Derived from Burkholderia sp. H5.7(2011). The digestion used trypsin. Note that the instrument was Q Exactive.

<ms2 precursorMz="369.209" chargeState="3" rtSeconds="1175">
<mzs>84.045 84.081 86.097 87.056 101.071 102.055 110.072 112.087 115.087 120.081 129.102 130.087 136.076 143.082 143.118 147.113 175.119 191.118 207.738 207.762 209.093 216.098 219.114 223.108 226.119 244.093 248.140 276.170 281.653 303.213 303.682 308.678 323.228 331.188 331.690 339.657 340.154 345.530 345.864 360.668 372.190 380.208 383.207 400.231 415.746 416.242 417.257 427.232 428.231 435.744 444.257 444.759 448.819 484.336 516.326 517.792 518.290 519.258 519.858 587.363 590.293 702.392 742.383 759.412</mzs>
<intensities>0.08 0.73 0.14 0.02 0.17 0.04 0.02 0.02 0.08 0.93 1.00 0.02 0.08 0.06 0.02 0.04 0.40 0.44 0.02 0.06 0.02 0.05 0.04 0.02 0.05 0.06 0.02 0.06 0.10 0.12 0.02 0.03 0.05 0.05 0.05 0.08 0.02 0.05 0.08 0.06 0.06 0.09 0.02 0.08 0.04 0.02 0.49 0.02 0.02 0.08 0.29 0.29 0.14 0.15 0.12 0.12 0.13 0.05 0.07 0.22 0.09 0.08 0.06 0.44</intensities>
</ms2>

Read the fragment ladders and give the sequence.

The precursor appears at m/z 369.209 with charge 3+; its neutral mass is 1104.605 Da.

y series, C-terminal residue first, counted from water plus a proton (19.018):
y1 175.119: +156.101 = R
y2 303.213: +128.094 = K
y3 417.257: +114.044 = N
y4 516.326: +99.069 = V
y5 587.363: +71.037 = A
y6 759.412: +172.049 = D(+57.02)
From the last y ion to the intact peptide (MH+): 346.20 = an unassigned stretch

b ladder, starting at 1.007 for a proton, read from the N-terminus:
b2 219.114: +218.107 = a gap that fits A + F (order open)
b 519.258: +300.144 = an unassigned stretch
b 590.293: +71.035 = A

From b 219.114, y 759.412 and the neutral mass: 128.09 = K

The steps fix <218.107>KD[Carbamidomethyl]AVNKR, where a mass stands for residues that they leave open.

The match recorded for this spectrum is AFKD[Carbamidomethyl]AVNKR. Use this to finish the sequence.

218.107: AF, 218.106 by calculation
Peptide mass: 1104.604 Da (calculated).

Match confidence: probable
Peak assignments: 175.12 y1+ | 303.21 y2+ | 417.26 y3+ | 516.33 y4+ | 587.36 y5+ | 759.41 y6+ | 380.21 y6++ | 444.26 y7++ | 517.79 y8++ | 345.53 y8+++ | 219.11 b2+ | 519.26 b4+ | 590.29 b5+ | 400.23 y3-NH3+ | 742.38 y6-NH3+ | 435.74 y7-NH3++ | 191.12 a2+ | 216.10 internal D[Carbamidomethyl]A-CO | 244.09 internal D[Carbamidomethyl]A | 276.17 internal FK | 372.19 internal KD[Carbamidomethyl]A | 84.08 immonium K-NH3 | 87.06 immonium N | 112.09 immonium R-NH3 | 120.08 immonium F | 444.76 y7++ isotope | 518.29 y8++ isotope